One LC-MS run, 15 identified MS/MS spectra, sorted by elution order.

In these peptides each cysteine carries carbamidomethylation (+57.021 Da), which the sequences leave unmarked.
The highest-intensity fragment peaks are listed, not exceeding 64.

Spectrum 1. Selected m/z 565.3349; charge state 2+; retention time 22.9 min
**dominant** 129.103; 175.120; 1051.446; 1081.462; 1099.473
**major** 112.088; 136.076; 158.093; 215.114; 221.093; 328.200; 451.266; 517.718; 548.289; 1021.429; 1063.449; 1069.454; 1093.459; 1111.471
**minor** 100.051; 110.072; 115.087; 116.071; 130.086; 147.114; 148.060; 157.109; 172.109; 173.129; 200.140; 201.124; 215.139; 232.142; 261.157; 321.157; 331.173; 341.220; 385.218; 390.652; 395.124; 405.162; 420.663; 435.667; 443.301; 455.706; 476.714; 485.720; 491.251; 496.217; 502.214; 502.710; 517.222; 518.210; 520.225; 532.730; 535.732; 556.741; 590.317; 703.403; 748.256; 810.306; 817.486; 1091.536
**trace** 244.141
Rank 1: AKNLIVTEGGK
Confidence: probable
Ion assignments: {"y1": 147.114, "y3": 261.157, "y5": 491.251, "y6": 590.317, "y7": 703.403, "b2": 200.140, "y1-H2O": 129.103, "y1-NH3": 130.086}

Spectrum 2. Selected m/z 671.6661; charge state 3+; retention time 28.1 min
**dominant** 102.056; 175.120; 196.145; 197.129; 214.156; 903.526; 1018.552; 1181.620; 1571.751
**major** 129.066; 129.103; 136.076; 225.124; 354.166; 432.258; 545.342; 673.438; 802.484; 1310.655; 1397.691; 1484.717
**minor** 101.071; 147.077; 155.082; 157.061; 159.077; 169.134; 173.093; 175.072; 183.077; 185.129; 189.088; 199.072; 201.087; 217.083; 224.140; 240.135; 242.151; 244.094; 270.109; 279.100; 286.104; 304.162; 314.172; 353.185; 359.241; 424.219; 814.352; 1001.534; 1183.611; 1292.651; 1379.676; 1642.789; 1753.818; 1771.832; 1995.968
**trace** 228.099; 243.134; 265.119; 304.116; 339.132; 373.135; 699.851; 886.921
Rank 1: QIEASSSEYDTEKLKER
Confidence: secure
Protein match: Chaperonin GroEL (groL, A0A0B7GQ81)
Position in protein: 351-367
Ion assignments: {"y1": 175.120, "y2": 304.162, "y3": 432.258, "y4": 545.342, "y5": 673.438, "y6": 802.484, "y7": 903.526, "y8": 1018.552, "y9": 1181.620, "y10": 1310.655, "y11": 1397.691, "y12": 1484.717, "y13": 1571.751, "y14": 1642.789, "y15": 1771.832, "b2": 242.151, "y8-NH3": 1001.534, "y10-H2O": 1292.651, "y11-H2O": 1379.676, "y15-H2O": 1753.818, "b2-H2O": 224.140, "b2-NH3": 225.124, "b3-H2O": 353.185, "b3-NH3": 354.166, "b4-H2O": 424.219, "b8-H2O": 814.352, "a1": 101.071, "a2": 214.156, "int. SS-CO": 147.077, "int. SS-H2O": 157.061, "int. AS": 159.077, "int. EA-CO": 173.093, "int. SS": 175.072, "int. EA-H2O": 183.077, "int. SE-CO": 189.088, "int. SE-H2O": 199.072, "int. EA": 201.087, "int. SE": 217.083, "int. IE": 243.134, "int. YD": 279.100, "int. SSE-H2O": 286.104, "int. SSE": 304.116, "int. IEA": 314.172, "immonium E": 102.056, "immonium Y": 136.076}

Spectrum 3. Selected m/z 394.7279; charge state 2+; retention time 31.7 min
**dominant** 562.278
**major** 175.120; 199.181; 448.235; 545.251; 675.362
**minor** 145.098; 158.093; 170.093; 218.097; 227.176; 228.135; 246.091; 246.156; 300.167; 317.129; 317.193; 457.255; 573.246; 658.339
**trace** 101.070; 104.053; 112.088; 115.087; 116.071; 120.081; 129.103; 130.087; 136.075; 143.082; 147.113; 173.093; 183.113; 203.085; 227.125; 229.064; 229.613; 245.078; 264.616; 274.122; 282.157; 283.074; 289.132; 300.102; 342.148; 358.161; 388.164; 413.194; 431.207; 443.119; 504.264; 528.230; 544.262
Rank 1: LLNMAAR
Confidence: secure
Protein match: DUF1957 domain-containing protein (FUT82_06130, A0A0B7GR54)
Position in protein: 446-452
Ion assignments: {"y1": 175.120, "y2": 246.156, "y3": 317.193, "y4": 448.235, "y5": 562.278, "y6": 675.362, "b2": 227.176, "y1-NH3": 158.093, "y3-NH3": 300.167, "y4-NH3": 431.207, "y5-NH3": 545.251, "y6-NH3": 658.339, "a2": 199.181, "int. AA-CO": 115.087, "int. AA": 143.082, "int. MA": 203.085, "int. NM-CO": 218.097, "int. LN": 228.135, "int. NM": 246.091, "int. MAA": 274.122, "int. NMA": 317.129, "int. NMAA": 388.164, "immonium M": 104.053, "immonium R-NH3": 112.088}

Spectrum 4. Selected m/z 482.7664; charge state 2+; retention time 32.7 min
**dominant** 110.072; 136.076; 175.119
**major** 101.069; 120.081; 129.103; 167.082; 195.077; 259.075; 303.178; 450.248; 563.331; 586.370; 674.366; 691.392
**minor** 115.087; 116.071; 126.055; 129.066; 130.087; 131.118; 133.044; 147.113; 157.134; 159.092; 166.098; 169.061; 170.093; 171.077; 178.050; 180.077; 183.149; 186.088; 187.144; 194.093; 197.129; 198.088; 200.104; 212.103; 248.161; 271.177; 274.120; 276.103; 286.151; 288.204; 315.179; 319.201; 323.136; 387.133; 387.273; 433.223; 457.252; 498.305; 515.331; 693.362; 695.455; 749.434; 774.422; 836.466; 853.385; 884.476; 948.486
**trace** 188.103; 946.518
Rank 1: QSYAQVLR
Confidence: secure
Ion assignments: {"y1": 175.119, "y2": 288.204, "y3": 387.273, "y4": 515.331, "y5": 586.370, "y6": 749.434, "y7": 836.466, "y2-NH3": 271.177, "y4-NH3": 498.305, "b2-H2O": 198.088, "a1": 101.069, "a2": 188.103, "immonium Y": 136.076}
Looks chimeric with: QM[+15.9949]QLFGAR/2 at m/z 483.75, with b2 276.103, y3 303.178, y4 450.248, y5 563.331, y6 691.392

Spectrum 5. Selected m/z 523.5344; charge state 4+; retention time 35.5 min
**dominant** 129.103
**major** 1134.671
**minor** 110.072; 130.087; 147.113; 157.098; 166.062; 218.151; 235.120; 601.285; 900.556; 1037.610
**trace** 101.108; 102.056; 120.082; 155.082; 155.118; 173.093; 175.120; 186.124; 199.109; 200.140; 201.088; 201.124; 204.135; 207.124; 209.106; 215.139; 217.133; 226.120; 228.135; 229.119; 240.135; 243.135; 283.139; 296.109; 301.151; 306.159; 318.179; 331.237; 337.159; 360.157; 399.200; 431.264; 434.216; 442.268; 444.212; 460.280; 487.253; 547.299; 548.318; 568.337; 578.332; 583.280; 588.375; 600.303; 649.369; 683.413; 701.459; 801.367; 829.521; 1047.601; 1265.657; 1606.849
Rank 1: GVAEKDLEDPHAQIKELAK
Confidence: secure
Protein match: ABC transporter, substrate-binding protein, family 3 (FUT82_03680, A0A0B7GX12)
Position in protein: 169-187
Ion assignments: {"y1": 147.113, "y2": 218.151, "y3": 331.237, "y4": 460.280, "y5": 588.375, "y6": 701.459, "y7": 829.521, "y8": 900.556, "y9": 1037.610, "y10": 1134.671, "y14": 1606.849, "b2": 157.098, "b3": 228.135, "b6": 600.303, "y1-NH3": 130.087, "y2-NH3": 201.124, "y4-H2O": 442.268, "b6-NH3": 583.280, "a2": 129.103, "a3": 200.140, "int. AE-CO": 173.093, "int. AE": 201.088, "int. PH-CO": 207.124, "int. HA": 209.106, "int. LE-CO": 215.139, "int. DL": 229.119, "int. PH": 235.120, "int. LE": 243.135, "int. PHA": 306.159, "int. PHAQ": 434.216, "int. AEKD": 444.212, "int. PHAQI": 547.299, "immonium K": 101.108, "immonium E": 102.056, "immonium H": 110.072}
Looks chimeric with: DGKPFDKEAFINGK/3 at m/z 522.61, with y2 204.135, b3 301.151, y3 318.179, y4 431.264, y5 578.332, y6 649.369, y11 1265.657

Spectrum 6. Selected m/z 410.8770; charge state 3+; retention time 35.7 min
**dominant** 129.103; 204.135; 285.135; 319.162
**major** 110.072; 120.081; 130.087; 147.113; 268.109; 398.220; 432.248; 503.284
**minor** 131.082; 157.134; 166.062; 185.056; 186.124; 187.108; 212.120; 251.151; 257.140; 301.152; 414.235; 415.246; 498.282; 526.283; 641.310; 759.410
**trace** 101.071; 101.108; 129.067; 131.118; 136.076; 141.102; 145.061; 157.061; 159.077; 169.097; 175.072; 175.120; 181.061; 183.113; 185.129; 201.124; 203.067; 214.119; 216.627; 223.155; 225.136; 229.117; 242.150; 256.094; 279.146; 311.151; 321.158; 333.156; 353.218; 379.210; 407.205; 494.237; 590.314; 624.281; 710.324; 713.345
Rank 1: FHLQDSALDGK
Confidence: secure
Ion assignments: {"y1": 147.113, "y2": 204.135, "y3": 319.162, "y4": 432.248, "y4(2+)": 216.627, "y5": 503.284, "y6": 590.314, "b2": 285.135, "b3": 398.220, "b4": 526.283, "b5": 641.310, "b5(2+)": 321.158, "y1-H2O": 129.103, "y1-NH3": 130.087, "y2-H2O": 186.124, "y2-NH3": 187.108, "y3-H2O": 301.152, "y4-H2O": 414.235, "b5-NH3": 624.281, "b6-H2O": 710.324, "a2": 257.140, "a4": 498.282, "int. SA-CO": 131.082, "int. AL-CO": 157.134, "int. SA": 159.077, "int. DS-CO": 175.072, "int. DS-H2O": 185.056, "int. AL": 185.129, "int. LD-CO": 201.124, "int. DS": 203.067, "int. HL-CO": 223.155, "int. LD": 229.117, "int. LQ": 242.150, "int. HL": 251.151, "int. HLQ": 379.210, "int. HLQD": 494.237, "immonium Q": 101.071, "immonium K": 101.108, "immonium H": 110.072, "immonium F": 120.081}

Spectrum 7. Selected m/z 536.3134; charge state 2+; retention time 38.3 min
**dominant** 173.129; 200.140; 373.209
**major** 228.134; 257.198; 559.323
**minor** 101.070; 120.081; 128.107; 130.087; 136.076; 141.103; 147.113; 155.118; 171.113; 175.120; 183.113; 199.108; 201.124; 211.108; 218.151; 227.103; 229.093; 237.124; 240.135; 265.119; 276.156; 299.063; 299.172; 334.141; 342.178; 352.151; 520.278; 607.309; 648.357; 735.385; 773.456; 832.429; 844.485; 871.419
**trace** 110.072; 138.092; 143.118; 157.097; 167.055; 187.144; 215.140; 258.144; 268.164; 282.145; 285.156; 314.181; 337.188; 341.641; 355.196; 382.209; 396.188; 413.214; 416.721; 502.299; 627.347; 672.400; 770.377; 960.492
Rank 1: NLATIGGNIAK
Confidence: secure
Protein match: FAD binding domain in molybdopterin dehydrogenase (FUT82_16250, A0A0B7H284)
Position in protein: 109-119
Ion assignments: {"y1": 147.113, "y2": 218.151, "y5": 502.299, "y6": 559.323, "y7": 672.400, "y8": 773.456, "y9": 844.485, "b2": 228.134, "b3": 299.172, "b7": 627.347, "y1-NH3": 130.087, "y2-NH3": 201.124, "b2-NH3": 211.108, "b3-NH3": 282.145, "b4-H2O": 382.209, "a2": 200.140, "int. GGN": 229.093, "int. GNI": 285.156, "int. IGGN": 342.178}
Looks chimeric with: TVTYSFPEK/2 at m/z 536.27, with y2 276.156, y3 373.209, y4 520.278, y5 607.309, y6 770.377, y7 871.419

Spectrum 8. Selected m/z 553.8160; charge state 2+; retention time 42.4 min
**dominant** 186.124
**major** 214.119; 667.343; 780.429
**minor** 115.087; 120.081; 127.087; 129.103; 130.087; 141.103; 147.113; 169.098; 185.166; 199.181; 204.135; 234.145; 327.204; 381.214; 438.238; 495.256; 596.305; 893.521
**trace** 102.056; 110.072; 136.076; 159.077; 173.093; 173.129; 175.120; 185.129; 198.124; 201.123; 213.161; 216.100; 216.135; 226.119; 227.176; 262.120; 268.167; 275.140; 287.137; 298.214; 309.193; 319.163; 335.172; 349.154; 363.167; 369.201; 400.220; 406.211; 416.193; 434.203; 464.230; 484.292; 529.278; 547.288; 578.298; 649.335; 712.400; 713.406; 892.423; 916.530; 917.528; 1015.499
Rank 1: NVIIATGGFSK
Confidence: secure
Protein match: Urocanate reductase (FUT82_04145, A0A0B7GRK1)
Position in protein: 321-331
Ion assignments: {"y1": 147.113, "y2": 234.145, "y3": 381.214, "y4": 438.238, "y5": 495.256, "y6": 596.305, "y7": 667.343, "y8": 780.429, "b2": 214.119, "b3": 327.204, "y1-H2O": 129.103, "y1-NH3": 130.087, "y2-H2O": 216.135, "y6-H2O": 578.298, "y7-H2O": 649.335, "b3-H2O": 309.193, "a2": 186.124, "int. TG": 159.077, "int. AT": 173.093, "int. IA": 185.129, "int. VI-CO": 185.166, "int. II-CO": 199.181, "int. VI": 213.161, "int. TGG": 216.100, "int. II": 227.176, "int. GGF": 262.120, "int. ATGG": 287.137, "int. IIA": 298.214, "int. GGFS": 349.154, "int. TGGF": 363.167, "immonium F": 120.081}

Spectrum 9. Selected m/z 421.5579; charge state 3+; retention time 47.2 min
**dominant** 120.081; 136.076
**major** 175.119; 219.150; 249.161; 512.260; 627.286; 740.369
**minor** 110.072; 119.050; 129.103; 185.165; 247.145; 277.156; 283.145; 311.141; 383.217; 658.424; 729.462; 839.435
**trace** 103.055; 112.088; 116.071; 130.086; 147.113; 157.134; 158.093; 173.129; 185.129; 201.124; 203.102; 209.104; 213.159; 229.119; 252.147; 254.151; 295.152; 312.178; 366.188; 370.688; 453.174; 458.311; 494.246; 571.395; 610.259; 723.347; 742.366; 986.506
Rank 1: LYFVIDEAHR
Confidence: secure
Protein match: DEAD/DEAH box helicase (FUT82_12490, A0AAE6M970)
Position in protein: 159-168
Ion assignments: {"y1": 175.119, "y2": 312.178, "y3": 383.217, "y4": 512.260, "y5": 627.286, "y6": 740.369, "y6(2+)": 370.688, "y7": 839.435, "y8": 986.506, "b2": 277.156, "y1-NH3": 158.093, "y2-NH3": 295.152, "y3-NH3": 366.188, "y4-H2O": 494.246, "y5-NH3": 610.259, "y6-NH3": 723.347, "a2": 249.161, "int. VI-CO": 185.165, "int. ID-CO": 201.124, "int. AH": 209.104, "int. VI": 213.159, "int. FV-CO": 219.150, "int. ID": 229.119, "int. FV": 247.145, "int. YF-CO": 283.145, "int. YF": 311.141, "int. DEAH": 453.174, "immonium H": 110.072, "immonium R-NH3": 112.088, "immonium F": 120.081, "immonium Y": 136.076}

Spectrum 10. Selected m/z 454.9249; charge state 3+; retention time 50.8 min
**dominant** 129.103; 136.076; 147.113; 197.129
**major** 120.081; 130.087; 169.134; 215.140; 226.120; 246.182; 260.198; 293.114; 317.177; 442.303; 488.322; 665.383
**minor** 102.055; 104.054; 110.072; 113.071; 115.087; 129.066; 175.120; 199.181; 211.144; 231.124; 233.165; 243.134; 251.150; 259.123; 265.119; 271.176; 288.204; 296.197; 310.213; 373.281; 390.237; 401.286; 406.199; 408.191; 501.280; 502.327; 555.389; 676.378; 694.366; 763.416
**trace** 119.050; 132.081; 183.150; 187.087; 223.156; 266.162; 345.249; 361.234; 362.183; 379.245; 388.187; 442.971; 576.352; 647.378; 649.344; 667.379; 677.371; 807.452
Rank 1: KFPQVSGMSLLR
Confidence: probable
Protein match: Single-stranded-DNA-specific exonuclease RecJ (recJ, A0A0B7GSF0)
Position in protein: 303-314
Ion assignments: {"y1": 175.120, "y2": 288.204, "y3": 401.286, "y4": 488.322, "y6": 676.378, "y7": 763.416, "b4": 501.280, "y2-NH3": 271.176, "immonium M": 104.054, "immonium F": 120.081}
Looks chimeric with: KHIEWILPVVK/3 at m/z 454.62, with y1 147.113, y2 246.182, b2 266.162, y3 345.249, b3 379.245, y4 442.303, y5 555.389, b5 694.366, b6 807.452

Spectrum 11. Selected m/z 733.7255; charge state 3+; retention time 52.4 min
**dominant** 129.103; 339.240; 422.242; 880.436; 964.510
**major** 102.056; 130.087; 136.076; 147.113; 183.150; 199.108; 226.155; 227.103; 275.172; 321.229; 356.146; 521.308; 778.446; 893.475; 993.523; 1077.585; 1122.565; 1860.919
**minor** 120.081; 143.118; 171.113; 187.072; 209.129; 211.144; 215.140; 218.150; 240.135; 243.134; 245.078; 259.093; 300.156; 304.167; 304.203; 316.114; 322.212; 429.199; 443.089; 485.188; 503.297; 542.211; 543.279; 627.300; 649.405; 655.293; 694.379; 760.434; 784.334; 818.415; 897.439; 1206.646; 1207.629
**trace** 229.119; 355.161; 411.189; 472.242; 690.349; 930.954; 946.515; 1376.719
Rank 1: KPIPEEEGLELADEKVFGAK
Confidence: secure
Protein match: Flagellar filament outer layer protein FlaA (FUT82_03555, A0A0B7GZY4)
Position in protein: 90-109
Ion assignments: {"y1": 147.113, "y2": 218.150, "y3": 275.172, "y4": 422.242, "y5": 521.308, "y6": 649.405, "y7": 778.446, "y8": 893.475, "y9": 964.510, "y10": 1077.585, "y11": 1206.646, "y17": 1860.919, "y17(2+)": 930.954, "b2": 226.155, "b3": 339.240, "b6": 694.379, "b8": 880.436, "b9": 993.523, "b10": 1122.565, "y1-H2O": 129.103, "y1-NH3": 130.087, "y7-H2O": 760.434, "y9-H2O": 946.515, "b2-NH3": 209.129, "b3-H2O": 321.229, "b3-NH3": 322.212, "int. GL-CO": 143.118, "int. GL": 171.113, "int. PI-CO": 183.150, "int. EG": 187.072, "int. PE-CO": 199.108, "int. PI": 211.144, "int. LE-CO": 215.140, "int. PE": 227.103, "int. LE": 243.134, "int. DE": 245.078, "int. EE": 259.093, "int. EGL": 300.156, "int. VFG": 304.167, "int. EEG": 316.114, "int. PEE": 356.146, "int. EEGL": 429.199, "int. DEKV": 472.242, "int. PEEE": 485.188, "int. PEEEG": 542.211, "int. PEEEGL": 655.293, "immonium E": 102.056, "immonium F": 120.081}

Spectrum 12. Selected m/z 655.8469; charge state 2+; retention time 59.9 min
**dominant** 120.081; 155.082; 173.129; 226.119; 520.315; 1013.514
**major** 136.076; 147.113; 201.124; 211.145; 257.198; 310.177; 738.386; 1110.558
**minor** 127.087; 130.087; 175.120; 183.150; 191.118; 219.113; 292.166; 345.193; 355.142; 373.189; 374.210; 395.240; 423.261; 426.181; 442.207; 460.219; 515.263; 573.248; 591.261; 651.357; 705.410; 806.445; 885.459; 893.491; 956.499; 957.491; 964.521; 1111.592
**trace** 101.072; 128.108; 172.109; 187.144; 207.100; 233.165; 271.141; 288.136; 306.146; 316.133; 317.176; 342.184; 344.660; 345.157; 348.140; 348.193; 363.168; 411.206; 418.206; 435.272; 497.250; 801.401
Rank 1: SLPGAFSMPLYK
Confidence: secure
Ion assignments: {"y1": 147.113, "y2": 310.177, "y3": 423.261, "y4": 520.315, "y5": 651.357, "y6": 738.386, "y7": 885.459, "y8": 956.499, "y9": 1013.514, "y10": 1110.558, "b2": 201.124, "y1-NH3": 130.087, "y2-H2O": 292.166, "a2": 173.129, "int. PG-CO": 127.087, "int. PG": 155.082, "int. LP-CO": 183.150, "int. AF-CO": 191.118, "int. LP": 211.145, "int. AF": 219.113, "int. PGA": 226.119, "int. AFS-H2O": 288.136, "int. AFS": 306.146, "int. SMP": 316.133, "int. MPL": 342.184, "int. GAFS": 363.168, "int. PGAF": 373.189, "int. PLY": 374.210, "int. PGAFS": 460.219, "int. PGAFSM": 591.261, "immonium F": 120.081, "immonium Y": 136.076}
Looks chimeric with: SIFASTGNVFLR/2 at m/z 656.36, with y1 175.120, b3 348.193, y3 435.272, y6 705.410, y8 893.491, y9 964.521, y10 1111.592

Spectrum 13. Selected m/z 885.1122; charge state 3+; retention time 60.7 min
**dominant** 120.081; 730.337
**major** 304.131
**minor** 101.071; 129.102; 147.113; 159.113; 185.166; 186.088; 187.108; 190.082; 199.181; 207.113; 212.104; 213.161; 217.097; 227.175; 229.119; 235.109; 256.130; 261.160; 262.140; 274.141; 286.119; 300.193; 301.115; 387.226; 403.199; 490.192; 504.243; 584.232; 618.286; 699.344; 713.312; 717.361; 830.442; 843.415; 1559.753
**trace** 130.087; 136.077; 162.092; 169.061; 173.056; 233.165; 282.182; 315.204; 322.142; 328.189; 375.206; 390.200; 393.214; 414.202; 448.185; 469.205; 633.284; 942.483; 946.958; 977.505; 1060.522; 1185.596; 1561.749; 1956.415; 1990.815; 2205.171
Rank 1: FSSVLIDGQFPNYDKVIPENQDK
Confidence: secure
Protein match: Beta sliding clamp (dnaN, A0A0B7GV75)
Position in protein: 232-254
Ion assignments: {"y1": 147.113, "y2": 262.140, "y3": 390.200, "y4": 504.243, "y5": 633.284, "y6": 730.337, "y7": 843.415, "y8": 942.483, "y13": 1559.753, "y18(2+)": 1060.522, "b2": 235.109, "b3": 322.142, "y1-H2O": 129.102, "y1-NH3": 130.087, "y6-NH3": 713.312, "b2-H2O": 217.097, "b3-H2O": 304.131, "b4-H2O": 403.199, "a2": 207.113, "int. SV-CO": 159.113, "int. DG": 173.056, "int. VL-CO": 185.166, "int. GQ": 186.088, "int. SV": 187.108, "int. LI-CO": 199.181, "int. PN": 212.104, "int. VL": 213.161, "int. LI": 227.175, "int. ID": 229.119, "int. SSV-H2O": 256.130, "int. SSV": 274.141, "int. SVL-H2O": 282.182, "int. SVL": 300.193, "int. DGQ": 301.115, "int. SSVL": 387.226, "int. IDGQ": 414.202, "int. DGQF": 448.185, "int. PENQ": 469.205, "int. PNYD": 490.192, "int. PENQD": 584.232, "int. PNYDK": 618.286, "int. PNYDKV": 717.361, "immonium Q": 101.071, "immonium F": 120.081, "immonium Y": 136.077}

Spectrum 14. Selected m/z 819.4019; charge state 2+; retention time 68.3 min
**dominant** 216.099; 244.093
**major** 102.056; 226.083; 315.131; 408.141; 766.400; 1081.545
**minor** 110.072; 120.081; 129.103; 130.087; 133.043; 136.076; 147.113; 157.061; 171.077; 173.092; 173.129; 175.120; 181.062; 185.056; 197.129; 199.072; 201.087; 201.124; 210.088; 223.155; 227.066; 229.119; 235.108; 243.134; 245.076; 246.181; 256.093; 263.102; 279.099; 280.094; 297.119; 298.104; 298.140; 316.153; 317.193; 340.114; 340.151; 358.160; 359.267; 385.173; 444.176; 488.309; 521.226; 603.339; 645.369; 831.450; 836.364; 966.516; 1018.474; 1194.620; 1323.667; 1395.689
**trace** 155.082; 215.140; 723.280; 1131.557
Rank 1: NEAELDSIYDELVK
Confidence: secure
Ion assignments: {"y1": 147.113, "y2": 246.181, "y3": 359.267, "y4": 488.309, "y5": 603.339, "y6": 766.400, "y8": 966.516, "y9": 1081.545, "y10": 1194.620, "y11": 1323.667, "b2": 244.093, "b3": 315.131, "b4": 444.176, "y1-H2O": 129.103, "y1-NH3": 130.087, "b2-H2O": 226.083, "b2-NH3": 227.066, "b3-H2O": 297.119, "b3-NH3": 298.104, "a2": 216.099, "int. EA-CO": 173.092, "int. SI-CO": 173.129, "int. EA": 201.087, "int. SI": 201.124, "int. EL-CO": 215.140, "int. LD": 229.119, "int. EL": 243.134, "int. DE": 245.076, "int. YD": 279.099, "int. LDS-H2O": 298.140, "int. LDS": 316.153, "int. ELD-H2O": 340.151, "int. ELD": 358.160, "int. YDE": 408.141, "int. IYDE": 521.226, "immonium E": 102.056, "immonium Y": 136.076}

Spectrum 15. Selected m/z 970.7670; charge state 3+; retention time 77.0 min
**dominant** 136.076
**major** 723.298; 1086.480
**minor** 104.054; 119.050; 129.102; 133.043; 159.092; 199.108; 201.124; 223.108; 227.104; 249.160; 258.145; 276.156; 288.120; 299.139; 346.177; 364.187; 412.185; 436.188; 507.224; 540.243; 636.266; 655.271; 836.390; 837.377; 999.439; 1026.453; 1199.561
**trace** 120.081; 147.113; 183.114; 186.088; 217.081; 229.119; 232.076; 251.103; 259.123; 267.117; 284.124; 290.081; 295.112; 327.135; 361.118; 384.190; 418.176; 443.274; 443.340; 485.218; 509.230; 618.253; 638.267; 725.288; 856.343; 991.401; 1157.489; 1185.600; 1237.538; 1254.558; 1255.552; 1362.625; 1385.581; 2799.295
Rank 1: DLPEGQQDSNLGMYYISYLSEACEK
Confidence: secure
Protein match: Uncharacterized protein (FUT82_07425, A0A0B7GVD1)
Position in protein: 339-363
Ion assignments: {"y1": 147.113, "y2": 276.156, "y3": 436.188, "y4": 507.224, "y5": 636.266, "y6": 723.298, "y7": 836.390, "y8": 999.439, "y9": 1086.480, "y10": 1199.561, "y11": 1362.625, "b2": 229.119, "b12": 1254.558, "y1-H2O": 129.102, "y2-H2O": 258.145, "y3-H2O": 418.176, "y5-H2O": 618.253, "b12-NH3": 1237.538, "a2": 201.124, "int. GQ": 186.088, "int. PE-CO": 199.108, "int. SE": 217.081, "int. SY-CO": 223.108, "int. PE": 227.104, "int. AC": 232.076, "int. SY": 251.103, "int. MY-CO": 267.117, "int. PEG": 284.124, "int. SEA": 288.120, "int. CE": 290.081, "int. MY": 295.112, "int. YY-CO": 299.139, "int. YY": 327.135, "int. YIS-H2O": 346.177, "int. EAC": 361.118, "int. YIS": 364.187, "int. PEGQ": 412.185, "int. PEGQQ": 540.243, "int. PEGQQD": 655.271, "immonium M": 104.054, "immonium C(cam)": 133.043, "immonium Y": 136.076}

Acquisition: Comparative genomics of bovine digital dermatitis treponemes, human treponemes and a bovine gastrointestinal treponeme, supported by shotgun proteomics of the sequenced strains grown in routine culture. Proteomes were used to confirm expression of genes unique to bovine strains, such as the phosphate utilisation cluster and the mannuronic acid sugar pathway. Sample conditions: material: cell pellet. Protease: trypsin. The mass spectrometer was Q Exactive.